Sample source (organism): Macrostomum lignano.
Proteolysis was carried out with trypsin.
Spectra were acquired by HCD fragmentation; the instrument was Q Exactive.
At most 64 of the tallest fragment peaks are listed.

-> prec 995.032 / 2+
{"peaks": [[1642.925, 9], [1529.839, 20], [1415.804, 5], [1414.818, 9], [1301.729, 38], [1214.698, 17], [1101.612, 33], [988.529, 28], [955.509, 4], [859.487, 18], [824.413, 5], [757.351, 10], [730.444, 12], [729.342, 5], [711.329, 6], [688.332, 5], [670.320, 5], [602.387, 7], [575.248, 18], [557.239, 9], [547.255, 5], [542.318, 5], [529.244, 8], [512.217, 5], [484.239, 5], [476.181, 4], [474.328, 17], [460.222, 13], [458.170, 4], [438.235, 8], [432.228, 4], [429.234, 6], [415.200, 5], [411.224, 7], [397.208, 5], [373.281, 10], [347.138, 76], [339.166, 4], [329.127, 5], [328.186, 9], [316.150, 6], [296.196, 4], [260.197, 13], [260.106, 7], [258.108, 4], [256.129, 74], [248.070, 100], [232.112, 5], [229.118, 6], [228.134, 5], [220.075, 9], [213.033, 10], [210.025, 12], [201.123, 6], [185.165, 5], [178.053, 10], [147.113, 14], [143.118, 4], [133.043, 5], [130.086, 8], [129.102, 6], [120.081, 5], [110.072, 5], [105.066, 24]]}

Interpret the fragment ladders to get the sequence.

Converting the precursor at m/z 995.032 (2+) to neutral mass gives 1988.049 Da.

y ladder from the C-terminus, baseline water + proton = 19.018:
y1 147.113: +128.095 = K
y2 260.197: +113.084 = L/I
y3 373.281: +113.084 = L/I
y4 474.328: +101.047 = T
y5 602.387: +128.059 = Q
y6 730.444: +128.057 = Q
y7 859.487: +129.043 = E
y8 988.529: +129.042 = E
y9 1101.612: +113.083 = L/I
y10 1214.698: +113.086 = L/I
y11 1301.729: +87.031 = S
y12 1414.818: +113.089 = L/I
y13 1529.839: +115.021 = D
y14 1642.925: +113.086 = L/I
What is left from the last y ion to MH+: 346.13 = a gap, not read here

b series, read from the N-terminus, beginning at a proton (1.007):
b2 248.070: +247.063 = possibly C(+57.02) + S
b3 347.138: +99.068 = V
b4 460.222: +113.084 = L/I
b5 575.248: +115.026 = D
b6 688.332: +113.084 = L/I

Combined: [247.063 Da]VLDLSLLEEQQTLLK. These steps give only the mass of each gap. Each L may be isoleucine.

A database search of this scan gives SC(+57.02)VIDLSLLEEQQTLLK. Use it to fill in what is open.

SC(+57.02) weighs 247.063, for the gap of 247.063.
The peptide's calculated mass is 1988.050 Da.

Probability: 99%
Ion assignments:
129.10,y1-H2O
130.09,y1-NH3
133.04,C(cam) immonium
147.11,y1
201.12,internal LS
220.08,a2
229.12,internal ID
232.11,internal C(+57.02)V-CO
248.07,b2
258.11,internal EQ
260.11,internal C(+57.02)V
260.20,y2
316.15,internal DLS
328.19,internal VID
329.13,b3-H2O
347.14,b3
373.28,y3
429.23,internal IDLS
432.23,a4
460.22,b4
474.33,y4
547.26,a5
557.24,b5-H2O
575.25,b5
602.39,y5
670.32,b6-H2O
688.33,b6
730.44,y6
757.35,b7-H2O
859.49,y7
988.53,y8
1101.61,y9
1214.70,y10
1301.73,y11
1414.82,y12
1529.84,y13
1642.93,y14